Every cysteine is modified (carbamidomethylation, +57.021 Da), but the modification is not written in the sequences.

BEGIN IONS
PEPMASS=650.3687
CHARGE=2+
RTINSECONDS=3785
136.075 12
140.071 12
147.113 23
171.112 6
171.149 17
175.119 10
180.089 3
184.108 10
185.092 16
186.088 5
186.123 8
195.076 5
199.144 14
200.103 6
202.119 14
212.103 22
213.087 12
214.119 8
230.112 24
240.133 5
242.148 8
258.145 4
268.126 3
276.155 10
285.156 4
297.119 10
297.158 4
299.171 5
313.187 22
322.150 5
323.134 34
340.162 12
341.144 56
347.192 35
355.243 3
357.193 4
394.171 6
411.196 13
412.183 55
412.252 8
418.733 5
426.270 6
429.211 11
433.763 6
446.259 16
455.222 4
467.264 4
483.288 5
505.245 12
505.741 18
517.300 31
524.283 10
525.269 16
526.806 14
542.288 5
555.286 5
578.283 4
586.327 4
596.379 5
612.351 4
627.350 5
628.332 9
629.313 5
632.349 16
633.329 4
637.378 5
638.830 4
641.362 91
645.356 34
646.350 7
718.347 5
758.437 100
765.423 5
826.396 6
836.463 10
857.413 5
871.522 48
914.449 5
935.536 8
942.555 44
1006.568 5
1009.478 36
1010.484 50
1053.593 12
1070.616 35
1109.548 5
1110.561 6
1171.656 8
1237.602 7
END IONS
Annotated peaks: 147.113: y1; 276.155: y2; 347.192: y3; 446.259: y4; 517.300: y5; 645.356: y6; 758.437: y7; 871.522: y8; 942.555: y9; 1070.616: y10; 1171.656: y11; 230.112: b2; 429.211: b4; 542.288: b5; 258.145: y2-H2O; 627.350: y6-H2O; 628.332: y6-NH3; 1053.593: y10-NH3; 526.806: y10-H2O(2+); 212.103: b2-H2O; 213.087: b2-NH3; 340.162: b3-H2O; 341.144: b3-NH3; 411.196: b4-H2O; 412.183: b4-NH3; 524.283: b5-H2O; 525.269: b5-NH3; 765.423: b7-H2O; 836.463: b8-H2O; 935.536: b9-H2O; 1006.568: b10-H2O; 202.119: a2; 641.362: prec-H2O(2+); 171.112: int(AV); 200.103: int(QA); 242.148: int(LQ); 299.171: int(QAV); 426.270: int(QAIL)
Call: QTQAILQAVAEK
ID confidence: fairly high, 90%
Molecular formula: C56H98N16O19 | Matched intensity: 64% | Bond coverage: 11 of 11 | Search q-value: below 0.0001 | Species: Cricetulus griseus | Measured neutral mass: 1298.723 Da | Order not shown by the fragments: none
Probable co-eluting peptide: VVNVANLGAVPSGQDNVHR, 3+, precursor 649.34. Ions: 175.119: y1; 199.144: b2; 313.187: b3; 412.252: b4; 483.288: b5; 1009.478: y9

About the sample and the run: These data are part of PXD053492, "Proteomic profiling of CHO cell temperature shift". Organism: Cricetulus griseus. Sample details: strain: CHO-K1 (monoclonal antibody producing); material: cells; medium: SFM-II; treatment: temperature shift to 31 °C. The sample was digested using trypsin. Instrument = Orbitrap Eclipse; fragmentation = HCD.